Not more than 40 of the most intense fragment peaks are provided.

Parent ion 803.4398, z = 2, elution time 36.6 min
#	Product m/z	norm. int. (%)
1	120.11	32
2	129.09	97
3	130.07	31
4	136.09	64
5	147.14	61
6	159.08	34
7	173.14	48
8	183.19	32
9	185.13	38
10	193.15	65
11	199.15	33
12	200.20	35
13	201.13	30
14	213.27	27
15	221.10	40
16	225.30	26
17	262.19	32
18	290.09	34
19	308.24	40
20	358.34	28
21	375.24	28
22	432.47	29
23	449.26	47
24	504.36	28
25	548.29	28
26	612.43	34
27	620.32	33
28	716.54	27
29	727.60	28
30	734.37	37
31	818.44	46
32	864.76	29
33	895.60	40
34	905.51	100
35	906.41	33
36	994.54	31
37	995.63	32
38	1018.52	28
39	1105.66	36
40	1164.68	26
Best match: KAELGIVYIDEIDK (near certain, 99%)
Molecular formula: C73H120N16O24; Calculated monoisotopic mass: 1604.8661 Da; Backbone bonds with an ion: 8 of 13; Stretches of unproven order: K1-A2, E3-L4, G5-I6, Y8-D10
What each peak is:
y1	147.14
y2	262.19
y3	375.24
y4	504.36
y7	895.60
y8	994.54
y10	1164.68
b2	200.20
b6	612.43
y1-18	129.09
y3-17	358.34
b2-17	183.19
imm. Y	136.09

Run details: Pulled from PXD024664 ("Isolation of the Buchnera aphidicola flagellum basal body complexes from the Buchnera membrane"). The biological material was derived from Buchnera aphidicola str. APS (Acyrthosiphon pisum). The sample: strain: APS (symbiont of Acyrthosiphon pisum); material: Buchnera cells isolated from pea aphids; host: Acyrthosiphon pisum line LSR1, 4th instar. The proteins underwent trypsin digestion. The peptides were measured on Orbitrap Fusion. The fragment scans are low resolution (about ±0.5 m/z).